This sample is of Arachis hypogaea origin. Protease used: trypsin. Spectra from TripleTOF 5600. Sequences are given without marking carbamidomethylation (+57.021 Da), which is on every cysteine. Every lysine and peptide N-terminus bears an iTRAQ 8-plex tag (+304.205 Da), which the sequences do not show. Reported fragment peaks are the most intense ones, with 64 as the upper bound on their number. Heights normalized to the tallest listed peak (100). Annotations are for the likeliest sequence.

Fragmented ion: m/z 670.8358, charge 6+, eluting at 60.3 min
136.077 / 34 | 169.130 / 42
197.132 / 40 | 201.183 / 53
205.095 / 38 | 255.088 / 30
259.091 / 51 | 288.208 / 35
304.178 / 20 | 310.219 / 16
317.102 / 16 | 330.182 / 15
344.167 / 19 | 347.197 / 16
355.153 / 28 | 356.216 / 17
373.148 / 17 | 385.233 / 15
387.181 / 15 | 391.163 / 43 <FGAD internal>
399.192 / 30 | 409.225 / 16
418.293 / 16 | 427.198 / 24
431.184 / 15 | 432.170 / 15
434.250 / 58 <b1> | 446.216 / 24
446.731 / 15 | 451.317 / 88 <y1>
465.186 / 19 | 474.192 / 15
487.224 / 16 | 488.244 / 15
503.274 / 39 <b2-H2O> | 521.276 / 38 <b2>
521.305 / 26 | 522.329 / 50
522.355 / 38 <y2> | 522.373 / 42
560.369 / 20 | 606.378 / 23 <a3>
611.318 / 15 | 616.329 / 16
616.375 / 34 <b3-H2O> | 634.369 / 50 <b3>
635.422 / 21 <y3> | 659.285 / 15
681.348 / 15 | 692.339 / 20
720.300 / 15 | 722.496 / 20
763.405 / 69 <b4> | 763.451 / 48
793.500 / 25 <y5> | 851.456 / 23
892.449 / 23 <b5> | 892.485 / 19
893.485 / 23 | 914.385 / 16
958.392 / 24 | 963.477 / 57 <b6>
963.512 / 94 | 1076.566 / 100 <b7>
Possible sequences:
1) ESIEEALFGADMVFVTAGMGGGTGTGGAPVIASIAK	highly likely, 90%
Elemental formula: C163[13C]14H287N43[15N]2O56S2
Calculated mass: 4019.0845 Da
Error: -28.2 ppm
Explained intensity: 36%
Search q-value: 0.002
Protein match: Uncharacterized protein (Ahy_A02g005616, A0A445E7R6)
Observed mass: 4018.971 Da